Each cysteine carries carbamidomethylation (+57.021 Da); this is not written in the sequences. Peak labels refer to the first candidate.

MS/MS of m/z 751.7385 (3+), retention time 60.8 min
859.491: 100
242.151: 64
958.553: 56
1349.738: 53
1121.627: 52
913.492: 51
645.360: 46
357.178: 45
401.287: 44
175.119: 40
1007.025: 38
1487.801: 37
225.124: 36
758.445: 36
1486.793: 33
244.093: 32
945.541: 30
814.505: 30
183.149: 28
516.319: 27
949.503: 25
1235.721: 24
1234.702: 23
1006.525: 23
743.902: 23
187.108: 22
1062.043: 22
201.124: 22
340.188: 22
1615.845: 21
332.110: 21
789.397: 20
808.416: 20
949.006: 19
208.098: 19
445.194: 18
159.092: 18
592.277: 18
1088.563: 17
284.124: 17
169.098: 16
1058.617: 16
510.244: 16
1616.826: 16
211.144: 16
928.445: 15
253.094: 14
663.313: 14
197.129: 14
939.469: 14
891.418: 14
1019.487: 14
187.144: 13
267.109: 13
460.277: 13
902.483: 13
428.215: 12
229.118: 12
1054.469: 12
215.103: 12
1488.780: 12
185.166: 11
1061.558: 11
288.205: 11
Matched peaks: {"int. AP": 169.098, "y1": 175.119, "int. PI-CO": 183.149, "int. VT": 201.124, "int. PI": 211.144, "b2-NH3": 225.124, "int. DL": 229.118, "b2": 242.151, "int. QD": 244.093, "int. HD": 253.094, "int. EH": 267.109, "int. DAP": 284.124, "y2": 288.205, "int. PIE": 340.188, "b3": 357.178, "y3": 401.287, "b4": 428.215, "b9(2+)": 510.244, "y4": 516.319, "int. PIEHD": 592.277, "y5": 645.360, "y12(2+)": 743.902, "y6": 758.445, "y13(2+)": 808.416, "y7": 859.491, "y15(2+)": 913.492, "y16(2+)": 949.006, "y16(2+)+i": 949.503, "y8": 958.553, "y17(2+)": 1006.525, "y17(2+)+i": 1007.025, "b9": 1019.487, "y18-H2O(2+)": 1061.558, "y18-NH3(2+)": 1062.043, "y9": 1121.627, "y10": 1234.702, "y11": 1349.738, "y12": 1486.793, "y12+i": 1487.801, "y13": 1615.845}
Best candidate: IQDAPIEHDLYVTLEDILR
Confidence in the match: 99%
Calculated mass: 2252.1689 Da; Protein match: Heat shock protein 40 (A4U848); Location: 165-183; Measured neutral mass: 2252.194 Da

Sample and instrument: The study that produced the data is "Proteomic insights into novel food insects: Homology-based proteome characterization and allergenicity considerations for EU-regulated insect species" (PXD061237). Six edible insect species were profiled by nanoflow LC-MS/MS to build homology-based protein databases and detect allergens. The design compares species rather than treatments. The digesting enzyme was trypsin. Spectrometer: Q Exactive HF.